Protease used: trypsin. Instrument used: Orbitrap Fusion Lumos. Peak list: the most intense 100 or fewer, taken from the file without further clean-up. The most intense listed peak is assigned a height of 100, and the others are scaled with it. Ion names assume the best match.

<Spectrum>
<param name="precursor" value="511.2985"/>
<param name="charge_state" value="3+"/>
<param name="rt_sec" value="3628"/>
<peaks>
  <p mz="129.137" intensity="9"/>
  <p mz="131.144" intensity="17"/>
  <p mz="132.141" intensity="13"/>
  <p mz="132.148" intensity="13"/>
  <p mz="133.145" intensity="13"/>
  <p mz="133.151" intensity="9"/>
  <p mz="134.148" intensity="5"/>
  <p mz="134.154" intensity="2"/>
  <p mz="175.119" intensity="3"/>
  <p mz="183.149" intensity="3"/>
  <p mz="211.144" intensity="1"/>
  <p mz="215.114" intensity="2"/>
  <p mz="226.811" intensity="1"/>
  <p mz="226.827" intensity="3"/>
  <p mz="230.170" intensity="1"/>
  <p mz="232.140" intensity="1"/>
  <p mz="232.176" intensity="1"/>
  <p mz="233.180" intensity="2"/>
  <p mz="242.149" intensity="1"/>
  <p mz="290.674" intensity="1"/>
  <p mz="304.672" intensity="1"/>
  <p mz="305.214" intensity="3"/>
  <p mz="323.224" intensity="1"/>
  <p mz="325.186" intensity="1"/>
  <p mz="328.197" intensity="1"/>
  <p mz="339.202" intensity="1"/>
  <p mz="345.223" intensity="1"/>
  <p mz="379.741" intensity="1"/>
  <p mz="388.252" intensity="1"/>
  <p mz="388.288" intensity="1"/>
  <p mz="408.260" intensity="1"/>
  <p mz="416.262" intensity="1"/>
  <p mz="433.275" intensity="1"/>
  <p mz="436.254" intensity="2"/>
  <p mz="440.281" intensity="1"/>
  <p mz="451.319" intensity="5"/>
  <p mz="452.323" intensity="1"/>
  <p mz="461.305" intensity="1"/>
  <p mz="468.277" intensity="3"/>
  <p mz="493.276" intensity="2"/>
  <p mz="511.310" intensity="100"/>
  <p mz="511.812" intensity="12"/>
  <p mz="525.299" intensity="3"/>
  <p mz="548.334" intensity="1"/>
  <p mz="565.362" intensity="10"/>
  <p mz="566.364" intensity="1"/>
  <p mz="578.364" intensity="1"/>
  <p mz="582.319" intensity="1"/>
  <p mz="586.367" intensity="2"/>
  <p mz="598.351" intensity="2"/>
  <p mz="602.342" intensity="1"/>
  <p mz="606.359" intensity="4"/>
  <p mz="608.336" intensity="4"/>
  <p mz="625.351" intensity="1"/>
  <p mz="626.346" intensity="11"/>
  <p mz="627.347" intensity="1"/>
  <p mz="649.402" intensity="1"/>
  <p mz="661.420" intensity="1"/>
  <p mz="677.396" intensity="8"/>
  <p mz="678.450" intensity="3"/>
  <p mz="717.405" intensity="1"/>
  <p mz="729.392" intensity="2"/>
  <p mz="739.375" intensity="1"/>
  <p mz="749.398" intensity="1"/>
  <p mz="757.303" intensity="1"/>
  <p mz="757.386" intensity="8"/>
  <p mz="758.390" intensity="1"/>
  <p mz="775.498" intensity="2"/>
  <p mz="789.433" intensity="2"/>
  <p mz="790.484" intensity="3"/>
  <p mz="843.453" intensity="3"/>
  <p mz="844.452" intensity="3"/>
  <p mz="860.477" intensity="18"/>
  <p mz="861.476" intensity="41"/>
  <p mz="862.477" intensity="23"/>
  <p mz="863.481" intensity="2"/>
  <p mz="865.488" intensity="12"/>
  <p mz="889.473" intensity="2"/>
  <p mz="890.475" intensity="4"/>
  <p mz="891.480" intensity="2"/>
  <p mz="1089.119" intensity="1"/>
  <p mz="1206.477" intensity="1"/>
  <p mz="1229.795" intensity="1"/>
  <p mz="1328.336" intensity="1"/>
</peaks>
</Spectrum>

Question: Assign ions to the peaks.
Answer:
451.319	y1 +K(+304.21)
565.362	y2 +N
678.450	y3 +L
775.498	y4 +P
388.252	y4^2
468.277	b1 +(+304.21)-Y
525.299	b2 +G
626.346	b3 +T
757.386	b4 +M
548.334	y2-NH3
661.420	y3-NH3
379.741	y4-NH3^2
608.336	b3-H2O
739.375	b4-H2O
440.281	a1
598.351	a3
729.392	a4
325.186	int(PLN)
305.214	tag ion
129.137	reporter
131.144	reporter
132.141	reporter
132.148	reporter
133.145	reporter
133.151	reporter
134.148	reporter
134.154	reporter
452.323	y1+i
566.364	y2+i
627.347	b3+i
758.390	b4+i

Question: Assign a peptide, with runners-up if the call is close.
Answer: (+304.21)-YGTMPLNK(+304.21)
Estimated probability: 99%
Other candidates: none in contention
Probable second peptide in the scan: (+304.21)-MGLALGR (2+, m/z 511.31): y1 175.119, y2 232.140, y3 345.223, y4 416.262, b2 493.276, y6 586.367, b3 606.359, b4 677.396, b5 790.484